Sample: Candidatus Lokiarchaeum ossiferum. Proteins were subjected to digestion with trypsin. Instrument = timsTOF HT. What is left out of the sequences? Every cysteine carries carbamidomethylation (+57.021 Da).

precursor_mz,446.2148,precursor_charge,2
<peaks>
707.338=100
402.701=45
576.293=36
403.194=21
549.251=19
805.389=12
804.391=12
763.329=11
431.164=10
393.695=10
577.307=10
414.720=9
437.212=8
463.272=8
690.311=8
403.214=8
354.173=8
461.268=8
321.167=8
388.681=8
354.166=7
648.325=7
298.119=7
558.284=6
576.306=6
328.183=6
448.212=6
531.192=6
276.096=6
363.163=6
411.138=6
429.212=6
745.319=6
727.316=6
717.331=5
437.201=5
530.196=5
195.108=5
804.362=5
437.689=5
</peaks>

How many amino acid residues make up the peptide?
8 amino acid residues.

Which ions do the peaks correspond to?
298.119 b3-18, 354.173 y6^2+, 393.695 y7-18^2+, 402.701 y7^2+, 431.164 b4, 437.212 precursor-18^2+, 461.268 y4, 558.284 y5-18, 576.293 y5, 690.311 y6-17, 707.338 y6, 727.316 b7-18, 745.319 b7, 804.391 y7, 805.389 y7 isotope

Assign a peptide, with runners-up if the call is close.
1) SPMDGEKK | very high, 99%

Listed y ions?
y4, y5, y6 and y7.

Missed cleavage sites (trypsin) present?
1 missed: after K7.

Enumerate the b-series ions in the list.
b4 and b7.